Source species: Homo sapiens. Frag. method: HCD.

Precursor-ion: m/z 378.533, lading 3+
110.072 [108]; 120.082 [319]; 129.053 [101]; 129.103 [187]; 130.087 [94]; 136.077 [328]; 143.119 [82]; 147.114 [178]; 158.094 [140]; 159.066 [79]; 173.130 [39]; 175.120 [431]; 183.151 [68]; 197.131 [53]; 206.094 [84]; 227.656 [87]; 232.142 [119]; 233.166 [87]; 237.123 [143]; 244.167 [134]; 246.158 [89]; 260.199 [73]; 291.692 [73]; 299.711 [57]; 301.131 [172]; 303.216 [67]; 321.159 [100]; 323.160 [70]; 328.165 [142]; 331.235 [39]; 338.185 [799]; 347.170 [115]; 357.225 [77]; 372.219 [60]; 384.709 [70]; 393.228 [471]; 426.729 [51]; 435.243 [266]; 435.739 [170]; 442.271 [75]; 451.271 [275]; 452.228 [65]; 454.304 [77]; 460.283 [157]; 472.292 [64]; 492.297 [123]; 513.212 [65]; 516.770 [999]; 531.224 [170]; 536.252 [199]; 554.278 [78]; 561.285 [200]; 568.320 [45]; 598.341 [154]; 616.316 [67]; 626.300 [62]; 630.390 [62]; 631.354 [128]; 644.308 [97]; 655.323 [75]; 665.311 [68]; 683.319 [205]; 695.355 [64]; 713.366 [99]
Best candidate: TYRDFIYR
Match confidence: very strong
PTMs: none
Intensity explained: 55%
Bond coverage: 7 of 7
Protein's organism: Homo sapiens
Fragment ions:
  120.082 F immonium
  136.077 Y immonium
  158.094 y1-NH3
  175.120 y1
  237.123 a2
  321.159 y2-NH3
  338.185 y2
  393.228 a3
  426.729 y6-NH3(2+)
  435.243 y6(2+)
  451.271 y3
  516.770 y7(2+)
  536.252 b4
  598.341 y4
  655.323 a5
  665.311 b5-H2O
  683.319 b5
  695.355 y5-H2O
  713.366 y5